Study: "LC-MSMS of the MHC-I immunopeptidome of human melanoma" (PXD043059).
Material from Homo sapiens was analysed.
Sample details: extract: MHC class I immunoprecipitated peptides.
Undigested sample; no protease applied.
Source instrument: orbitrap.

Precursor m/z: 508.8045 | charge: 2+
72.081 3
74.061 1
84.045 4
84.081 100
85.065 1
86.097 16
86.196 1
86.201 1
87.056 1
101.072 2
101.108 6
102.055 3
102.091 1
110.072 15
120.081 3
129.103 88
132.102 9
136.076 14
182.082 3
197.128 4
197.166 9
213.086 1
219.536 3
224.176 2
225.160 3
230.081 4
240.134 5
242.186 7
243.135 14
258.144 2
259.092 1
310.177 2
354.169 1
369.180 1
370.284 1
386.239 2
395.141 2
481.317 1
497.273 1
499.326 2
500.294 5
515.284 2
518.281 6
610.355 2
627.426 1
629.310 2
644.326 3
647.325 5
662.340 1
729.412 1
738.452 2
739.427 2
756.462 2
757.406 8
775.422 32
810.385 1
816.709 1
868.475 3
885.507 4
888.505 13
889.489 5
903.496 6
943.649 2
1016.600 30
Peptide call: KLKEKEEL
Assignment confidence: confident
Competing matches: none found
Precursor mass error: +3.0 ppm; Matched intensity: 59%; Bond coverage: 7 of 7; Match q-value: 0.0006; Protein's organism: Homo sapiens; Residues whose order the peaks leave open: none
Ions assigned: 84.045 E-H2O immonium, 84.081 K-NH3 immonium, 86.097 L/I immonium, 101.108 a(1), 102.055 E immonium, 132.102 y(1), 224.176 b(2)-H2O, 225.160 b(2)-NH3, 242.186 b(2), 243.135 y(2)-H2O, 370.284 b(3), 386.239 int KEK, 481.317 b(4)-H2O, 499.326 b(4), 500.294 precursor-NH3^2, 515.284 int KEKE, 518.281 y(4), 627.426 b(5), 629.310 y(5)-H2O, 647.325 y(5), 738.452 b(6)-H2O, 756.462 b(6), 757.406 y(6)-H2O, 775.422 y(6), 868.475 b(7)-NH3, 885.507 b(7), 888.505 y(7), 1016.600 precursor